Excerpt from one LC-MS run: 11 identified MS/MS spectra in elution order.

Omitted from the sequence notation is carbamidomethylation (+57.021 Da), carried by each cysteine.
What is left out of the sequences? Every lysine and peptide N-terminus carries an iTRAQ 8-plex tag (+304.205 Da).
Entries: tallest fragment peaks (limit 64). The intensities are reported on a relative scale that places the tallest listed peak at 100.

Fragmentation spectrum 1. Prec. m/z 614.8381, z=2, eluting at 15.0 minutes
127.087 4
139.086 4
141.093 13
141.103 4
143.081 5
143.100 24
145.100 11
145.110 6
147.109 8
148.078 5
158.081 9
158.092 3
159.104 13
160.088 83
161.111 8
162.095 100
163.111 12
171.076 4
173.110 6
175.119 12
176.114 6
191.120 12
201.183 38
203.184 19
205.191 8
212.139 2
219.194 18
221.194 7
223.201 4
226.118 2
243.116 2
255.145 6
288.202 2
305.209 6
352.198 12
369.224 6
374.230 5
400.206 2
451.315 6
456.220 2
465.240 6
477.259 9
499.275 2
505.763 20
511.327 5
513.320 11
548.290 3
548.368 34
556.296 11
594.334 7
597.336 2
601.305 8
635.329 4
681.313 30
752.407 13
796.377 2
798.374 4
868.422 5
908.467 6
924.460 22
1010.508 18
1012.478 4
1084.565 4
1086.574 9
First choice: GDASPGAPPR
Estimated confidence: 0.90
Formula: C45[13C]7H85N16[15N]O17; Calculated mass: 1227.6515 Da; Precursor mass error: +8.3 ppm; Matched intensity: 10%; Protein's organism: Homo sapiens
What each peak is:
y8	752.407
y3-NH3	352.198
y1	175.119
b2	477.259
y6	594.334
y2-NH3	255.145
y3	369.224
b4	635.329
b3	548.290
y1-NH3	158.092

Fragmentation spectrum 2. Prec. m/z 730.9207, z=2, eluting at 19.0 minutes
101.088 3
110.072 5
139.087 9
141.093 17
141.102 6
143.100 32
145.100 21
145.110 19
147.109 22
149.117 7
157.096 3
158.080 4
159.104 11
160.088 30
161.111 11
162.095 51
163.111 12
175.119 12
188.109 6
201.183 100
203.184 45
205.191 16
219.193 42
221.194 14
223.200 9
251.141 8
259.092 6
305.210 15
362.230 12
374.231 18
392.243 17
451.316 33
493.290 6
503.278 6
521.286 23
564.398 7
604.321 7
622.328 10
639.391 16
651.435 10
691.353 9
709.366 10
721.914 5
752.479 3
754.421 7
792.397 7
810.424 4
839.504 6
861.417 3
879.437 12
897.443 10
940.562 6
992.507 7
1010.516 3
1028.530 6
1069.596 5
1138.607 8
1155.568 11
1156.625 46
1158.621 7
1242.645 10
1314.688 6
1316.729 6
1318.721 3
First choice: SETSTSLK
Estimated confidence: 0.99
Formula: C48[13C]14H109N15[15N]2O22; Calculated mass: 1459.8343 Da; Precursor mass error: -5.1 ppm; Matched intensity: 25%; Protein's organism: Homo sapiens
What each peak is:
y1	451.316
b2	521.286
b1	392.243
cleaved tag	305.210
b6-H2O	879.437
b3	622.328
b4	709.366
b6	897.443
y3	651.435
b4-H2O	691.353
b3-H2O	604.321
b7-H2O	992.507
b5-H2O	792.397
y2	564.398
y5	839.504
b2-H2O	503.278
a2	493.290
y6	940.562
p-H2O++	721.914
y7	1069.596
b5	810.424
y4	752.479
b7	1010.516

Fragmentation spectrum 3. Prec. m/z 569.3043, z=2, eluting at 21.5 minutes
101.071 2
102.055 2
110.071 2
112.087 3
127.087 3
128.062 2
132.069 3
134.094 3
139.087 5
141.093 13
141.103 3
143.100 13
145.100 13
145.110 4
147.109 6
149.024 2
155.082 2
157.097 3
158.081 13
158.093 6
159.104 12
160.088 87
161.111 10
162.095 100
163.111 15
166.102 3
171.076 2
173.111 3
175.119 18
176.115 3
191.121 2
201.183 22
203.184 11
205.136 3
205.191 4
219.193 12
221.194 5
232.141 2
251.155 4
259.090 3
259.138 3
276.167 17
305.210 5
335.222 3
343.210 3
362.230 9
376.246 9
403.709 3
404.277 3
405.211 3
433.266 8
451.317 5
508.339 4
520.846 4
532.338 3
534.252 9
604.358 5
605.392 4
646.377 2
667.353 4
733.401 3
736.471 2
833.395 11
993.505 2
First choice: ALDEETR
Estimated confidence: 0.90
Formula: C40[13C]7H80N13[15N]O18; Calculated mass: 1136.5980 Da; Precursor mass error: -3.5 ppm; Matched intensity: 15%
What each peak is:
y1	175.119
y2	276.167
y4	534.252
b1	376.246
y1-NH3	158.093
cleaved tag	305.210
b3	604.358
imm R-NH3	112.087
y2-NH3	259.138
y3	405.211
b4	733.401
imm E	102.055

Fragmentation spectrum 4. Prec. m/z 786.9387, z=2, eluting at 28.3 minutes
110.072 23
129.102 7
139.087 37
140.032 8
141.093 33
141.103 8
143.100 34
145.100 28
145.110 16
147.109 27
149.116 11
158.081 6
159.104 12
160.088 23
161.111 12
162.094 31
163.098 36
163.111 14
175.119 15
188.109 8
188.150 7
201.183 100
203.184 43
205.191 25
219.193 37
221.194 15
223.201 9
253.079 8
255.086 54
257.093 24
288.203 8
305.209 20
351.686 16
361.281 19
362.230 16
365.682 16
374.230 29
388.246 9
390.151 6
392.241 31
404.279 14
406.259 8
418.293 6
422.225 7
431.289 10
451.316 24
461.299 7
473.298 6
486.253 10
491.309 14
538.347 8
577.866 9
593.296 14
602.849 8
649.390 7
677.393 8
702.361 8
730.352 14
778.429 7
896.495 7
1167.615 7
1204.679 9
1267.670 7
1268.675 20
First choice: SVWTQESK
Estimated confidence: 0.90
Formula: C56[13C]14H113N17[15N]2O21; Calculated mass: 1571.8769 Da; Precursor mass error: -8.9 ppm; Matched intensity: 12%; Protein's organism: Homo sapiens
What each peak is:
b1	392.241
y1	451.316
cleaved tag	305.209
b2	491.309
b3	677.393
y2	538.347
b4	778.429
a3	649.390
y5	896.495
b2-H2O	473.298

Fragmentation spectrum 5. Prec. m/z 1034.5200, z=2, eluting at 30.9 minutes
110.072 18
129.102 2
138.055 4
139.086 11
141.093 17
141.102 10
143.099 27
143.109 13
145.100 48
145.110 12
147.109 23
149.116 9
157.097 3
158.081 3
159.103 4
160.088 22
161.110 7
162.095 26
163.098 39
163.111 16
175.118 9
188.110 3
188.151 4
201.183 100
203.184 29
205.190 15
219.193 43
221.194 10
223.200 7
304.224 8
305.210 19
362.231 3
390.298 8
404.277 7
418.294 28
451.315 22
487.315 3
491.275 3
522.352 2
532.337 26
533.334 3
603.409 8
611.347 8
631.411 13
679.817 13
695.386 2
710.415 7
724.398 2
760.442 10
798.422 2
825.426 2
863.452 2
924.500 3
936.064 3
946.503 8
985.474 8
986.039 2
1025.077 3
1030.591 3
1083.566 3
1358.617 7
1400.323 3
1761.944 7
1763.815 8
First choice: LNVEGEHCDVCK
Estimated confidence: 0.99
Formula: C72[13C]14H142N24[15N]2O28S2; Calculated mass: 2067.0339 Da; Precursor mass error: -4.1 ppm; Matched intensity: 26%; Protein's organism: Homo sapiens
What each peak is:
b1	418.294
b2	532.337
y1	451.315
cleaved tag	305.210
imm H	110.072
b3	631.411
b9++	679.817
b4	760.442
y2	611.347
a1	390.298
b6	946.503
y5	985.474
a3	603.409
y3	710.415
b9	1358.617
b7	1083.566
y4	825.426

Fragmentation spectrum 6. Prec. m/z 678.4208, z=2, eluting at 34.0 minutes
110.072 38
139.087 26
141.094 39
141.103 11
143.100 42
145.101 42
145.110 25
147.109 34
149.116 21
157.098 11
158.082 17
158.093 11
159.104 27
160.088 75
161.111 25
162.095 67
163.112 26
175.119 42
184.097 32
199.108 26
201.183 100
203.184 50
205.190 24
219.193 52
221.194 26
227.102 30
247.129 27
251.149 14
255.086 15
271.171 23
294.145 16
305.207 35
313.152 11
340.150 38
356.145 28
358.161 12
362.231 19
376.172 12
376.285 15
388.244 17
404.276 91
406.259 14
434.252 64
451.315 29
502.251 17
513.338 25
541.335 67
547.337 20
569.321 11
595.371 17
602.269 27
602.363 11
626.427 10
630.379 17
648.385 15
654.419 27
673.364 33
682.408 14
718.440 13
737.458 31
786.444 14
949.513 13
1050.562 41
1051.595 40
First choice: ELTIGSK
Estimated confidence: 0.85
Other possibilities: another sequence or form 0.15
Formula: C46[13C]14H106N14[15N]2O18; Calculated mass: 1354.8281 Da; Precursor mass error: -0.8 ppm; Matched intensity: 9%
What each peak is:
b1	434.252
y1	451.315
b2	547.337
y3	595.371
b3-H2O	630.379
b3	648.385
a1	406.259

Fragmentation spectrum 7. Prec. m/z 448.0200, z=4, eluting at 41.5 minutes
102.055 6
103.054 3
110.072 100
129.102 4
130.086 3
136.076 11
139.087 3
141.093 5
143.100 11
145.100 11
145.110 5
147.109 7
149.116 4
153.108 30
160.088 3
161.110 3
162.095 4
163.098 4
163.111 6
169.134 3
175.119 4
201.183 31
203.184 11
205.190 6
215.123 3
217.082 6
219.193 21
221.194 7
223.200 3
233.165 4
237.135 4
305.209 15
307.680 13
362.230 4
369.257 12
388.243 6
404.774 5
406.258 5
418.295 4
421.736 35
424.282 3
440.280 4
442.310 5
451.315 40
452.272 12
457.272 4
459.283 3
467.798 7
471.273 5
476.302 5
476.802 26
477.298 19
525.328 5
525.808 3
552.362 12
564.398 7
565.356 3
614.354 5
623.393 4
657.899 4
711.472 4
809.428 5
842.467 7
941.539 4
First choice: TAHIDVHFLK
Estimated confidence: 0.99
Formula: C69[13C]14H133N21[15N]2O20; Calculated mass: 1788.0508 Da; Precursor mass error: +0.1 ppm; Matched intensity: 40%; Protein's organism: Homo sapiens
What each peak is:
imm H	110.072
y1	451.315
b5++	421.736
b2	477.298
b3++	307.680
b5	842.467
y2	564.398
b3	614.354
b1	406.258
b6++	471.273
b6	941.539
y3	711.472
b2-H2O	459.283

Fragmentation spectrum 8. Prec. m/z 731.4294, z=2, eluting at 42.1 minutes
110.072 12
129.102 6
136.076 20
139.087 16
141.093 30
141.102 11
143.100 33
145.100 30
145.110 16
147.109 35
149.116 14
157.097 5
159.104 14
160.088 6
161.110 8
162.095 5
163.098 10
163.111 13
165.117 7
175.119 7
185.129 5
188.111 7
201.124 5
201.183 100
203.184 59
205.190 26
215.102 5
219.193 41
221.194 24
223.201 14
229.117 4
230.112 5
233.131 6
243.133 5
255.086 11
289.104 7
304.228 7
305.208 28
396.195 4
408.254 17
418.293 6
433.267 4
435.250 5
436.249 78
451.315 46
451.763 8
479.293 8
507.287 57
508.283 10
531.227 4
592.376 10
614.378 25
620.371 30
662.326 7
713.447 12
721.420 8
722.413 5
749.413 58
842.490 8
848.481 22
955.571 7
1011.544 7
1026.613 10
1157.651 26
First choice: MALEVYK
Estimated confidence: 0.99
Formula: C53[13C]14H112N14[15N]2O17S; Calculated mass: 1460.8522 Da; Precursor mass error: -5.5 ppm; Matched intensity: 40%; Protein's organism: Homo sapiens
What each peak is:
b1	436.249
b4	749.413
b2	507.287
y1	451.315
b3	620.371
cleaved tag	305.208
y2	614.378
b5	848.481
imm Y	136.076
a1	408.254
y3	713.447
y6	1026.613
a3	592.376
a2	479.293
a4	721.420
y4	842.490
b6	1011.544
y5	955.571

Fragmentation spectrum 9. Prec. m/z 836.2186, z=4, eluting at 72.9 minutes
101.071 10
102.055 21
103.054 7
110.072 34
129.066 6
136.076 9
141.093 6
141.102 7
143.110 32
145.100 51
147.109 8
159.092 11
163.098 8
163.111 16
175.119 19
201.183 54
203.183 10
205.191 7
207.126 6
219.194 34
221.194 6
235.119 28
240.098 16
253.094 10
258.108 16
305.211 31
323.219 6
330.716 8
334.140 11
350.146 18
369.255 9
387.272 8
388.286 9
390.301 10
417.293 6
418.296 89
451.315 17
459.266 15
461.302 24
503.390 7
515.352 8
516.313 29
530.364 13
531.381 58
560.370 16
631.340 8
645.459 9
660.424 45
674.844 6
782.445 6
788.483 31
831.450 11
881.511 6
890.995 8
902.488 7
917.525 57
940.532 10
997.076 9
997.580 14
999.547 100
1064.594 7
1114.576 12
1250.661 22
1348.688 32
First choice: LLEQEFADVIVKPHDPATVDEVLR
Estimated confidence: 0.99
Formula: C137[13C]14H245N37[15N]2O45; Calculated mass: 3340.8492 Da; Precursor mass error: -1.2 ppm; Matched intensity: 68%; Protein's organism: Homo sapiens
What each peak is:
y9	999.547
b1	418.296
b2	531.381
b5	917.525
b3	660.424
imm H	110.072
y12	1348.688
b4	788.483
cleaved tag	305.211
y4	516.313
internal-PH	235.119
b8	1250.661
imm E	102.055
y1	175.119
internal-PHD	350.146
internal-EQ-H2O	240.098
internal-EQ	258.108
y15++ iso1	997.580
internal-KP	530.364
y10	1114.576
internal-FAD	334.140
y7	831.450
imm Q	101.071
internal-HD	253.094
a1	390.301
y14++	940.532
y15++	997.076
internal-IVK	645.459
y3	387.272
y13++	890.995
y5	631.340
b6	1064.594
y8	902.488
a2	503.390
y12++	674.844
internal-KPHD	782.445
internal-PH-CO	207.126

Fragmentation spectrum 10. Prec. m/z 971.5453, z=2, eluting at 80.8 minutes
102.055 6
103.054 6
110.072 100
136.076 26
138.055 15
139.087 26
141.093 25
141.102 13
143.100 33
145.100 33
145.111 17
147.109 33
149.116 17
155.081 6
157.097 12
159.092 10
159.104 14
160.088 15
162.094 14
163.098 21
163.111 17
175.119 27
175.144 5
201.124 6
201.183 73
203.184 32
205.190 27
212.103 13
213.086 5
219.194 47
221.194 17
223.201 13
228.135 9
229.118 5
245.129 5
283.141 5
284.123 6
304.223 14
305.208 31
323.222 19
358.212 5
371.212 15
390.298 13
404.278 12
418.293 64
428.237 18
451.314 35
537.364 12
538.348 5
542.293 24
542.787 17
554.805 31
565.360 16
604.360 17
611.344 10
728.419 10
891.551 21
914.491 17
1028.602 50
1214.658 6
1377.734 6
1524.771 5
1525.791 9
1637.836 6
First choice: LFYADHPFIFLVR
Estimated confidence: 0.99
Formula: C90[13C]7H140N21[15N]O20; Calculated mass: 1941.0819 Da; Precursor mass error: -3.0 ppm; Matched intensity: 30%; Protein's organism: Homo sapiens
What each peak is:
imm H	110.072
b1	418.293
y8	1028.602
y1	175.119
imm Y	136.076
y7	891.551
b5	914.491
b2	565.360
a1	390.298
a2	537.364
b3	728.419
y10	1214.658
y11	1377.734
internal-PFI	358.212
y12	1524.771

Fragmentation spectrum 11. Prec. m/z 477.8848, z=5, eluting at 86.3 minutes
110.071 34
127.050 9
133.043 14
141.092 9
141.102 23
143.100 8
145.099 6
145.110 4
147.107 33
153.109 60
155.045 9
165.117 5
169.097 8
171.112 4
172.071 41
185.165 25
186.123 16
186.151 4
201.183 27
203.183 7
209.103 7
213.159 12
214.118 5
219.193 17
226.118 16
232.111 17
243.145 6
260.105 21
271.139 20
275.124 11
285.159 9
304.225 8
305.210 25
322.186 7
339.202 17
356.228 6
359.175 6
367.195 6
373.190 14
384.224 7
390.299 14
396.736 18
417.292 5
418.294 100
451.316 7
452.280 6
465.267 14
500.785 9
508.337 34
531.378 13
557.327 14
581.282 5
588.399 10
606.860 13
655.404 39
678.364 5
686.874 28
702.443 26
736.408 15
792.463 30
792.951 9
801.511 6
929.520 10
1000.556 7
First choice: LLGNVLVCVLAHHFGK
Estimated confidence: 0.99
Formula: C96[13C]14H181N29[15N]2O25S; Calculated mass: 2384.3976 Da; Precursor mass error: -4.2 ppm; Matched intensity: 69%; Protein's organism: Homo sapiens
What each peak is:
b1	418.294
internal-GN	172.071
y3	655.404
imm H	110.071
y2	508.337
y4	792.463
y9++	686.874
b4	702.443
internal-VL-CO	185.165
cleaved tag	305.210
internal-VC	260.105
internal-GNV	271.139
y4++	396.736
internal-VC-CO	232.111
internal-NV-CO	186.123
y10++	736.408
a1	390.299
y5++	465.267
internal-LVC	373.190
y7++	557.327
imm C(cam)	133.043
b2	531.378
y8++	606.860
internal-VL	213.159
internal-HH	275.124
y5	929.520
b3	588.399
y6++	500.785
y11++	792.951
y6	1000.556
internal-LGNV	384.224
internal-LAH	322.186
y1	451.316
internal-AH	209.103
b5	801.511
internal-VCV	359.175
internal-NV	214.118
y9-NH3++	678.364
internal-LG	171.112

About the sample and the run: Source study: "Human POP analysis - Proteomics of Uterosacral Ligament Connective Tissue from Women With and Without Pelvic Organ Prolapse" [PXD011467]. Taxonomy: Homo sapiens. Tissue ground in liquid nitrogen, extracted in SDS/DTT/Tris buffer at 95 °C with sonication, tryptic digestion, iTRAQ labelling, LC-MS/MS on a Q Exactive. Experimental condition: material: uterosacral ligament connective tissue. Protein digestion was performed with trypsin. The measurements were made on Q Exactive.